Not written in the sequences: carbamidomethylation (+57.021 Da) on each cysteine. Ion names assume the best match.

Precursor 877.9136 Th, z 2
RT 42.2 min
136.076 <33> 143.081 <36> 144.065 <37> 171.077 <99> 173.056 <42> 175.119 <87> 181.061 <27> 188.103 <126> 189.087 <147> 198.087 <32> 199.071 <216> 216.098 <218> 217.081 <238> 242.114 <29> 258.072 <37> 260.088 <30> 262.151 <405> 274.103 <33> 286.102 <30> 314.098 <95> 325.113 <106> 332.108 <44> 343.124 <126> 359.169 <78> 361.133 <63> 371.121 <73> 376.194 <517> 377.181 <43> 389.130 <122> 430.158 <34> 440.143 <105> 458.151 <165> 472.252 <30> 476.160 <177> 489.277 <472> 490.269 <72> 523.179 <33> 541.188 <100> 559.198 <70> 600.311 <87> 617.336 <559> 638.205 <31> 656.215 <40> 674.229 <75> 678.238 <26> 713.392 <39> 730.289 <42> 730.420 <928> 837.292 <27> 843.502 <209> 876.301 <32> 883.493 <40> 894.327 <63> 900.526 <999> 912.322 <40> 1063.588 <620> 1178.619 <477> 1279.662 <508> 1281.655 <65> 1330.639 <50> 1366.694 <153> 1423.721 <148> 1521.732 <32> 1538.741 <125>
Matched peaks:
- imm Y, 136.076
- internal DG, 173.056
- y1, 175.119
- a2, 189.087
- b2-H2O, 199.071
- b2, 217.081
- internal DGS, 260.088
- y2, 262.151
- internal TDG, 274.103
- b3-H2O, 314.098
- b3, 332.108
- y3-NH3, 359.169
- a4, 361.133
- b4-H2O, 371.121
- y3, 376.194
- b4, 389.130
- b5-H2O, 458.151
- y4-NH3, 472.252
- b5, 476.160
- y4, 489.277
- b6-H2O, 559.198
- y5-NH3, 600.311
- y5, 617.336
- b7-H2O, 674.229
- y6-NH3, 713.392
- y6, 730.420
- b8-H2O, 837.292
- y7, 843.502
- y8-NH3, 883.493
- y8, 900.526
- b9, 912.322
- y9, 1063.588
- y10, 1178.619
- y11, 1279.662
- y12, 1366.694
- y13, 1423.721
- y14, 1538.741
Match: N[Deamidated]TDGSTDYGILQINSR - almost certain, 99%
Chemical formula: C72H115N21O30
Monoisotopic mass: 1753.8119 Da
Precursor mass error: +0.4 ppm
Matched intensity: 83%
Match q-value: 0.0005
Protein's organism: Gallus gallus
Precursor neutral mass: 1753.813 Da
Stretches of unproven order: N1-T2

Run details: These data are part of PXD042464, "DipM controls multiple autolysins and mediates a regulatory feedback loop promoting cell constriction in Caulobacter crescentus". Source organism: Caulobacter vibrioides. The proteins underwent trypsin digestion. Note that the data were acquired on Q Exactive Plus with HCD fragmentation.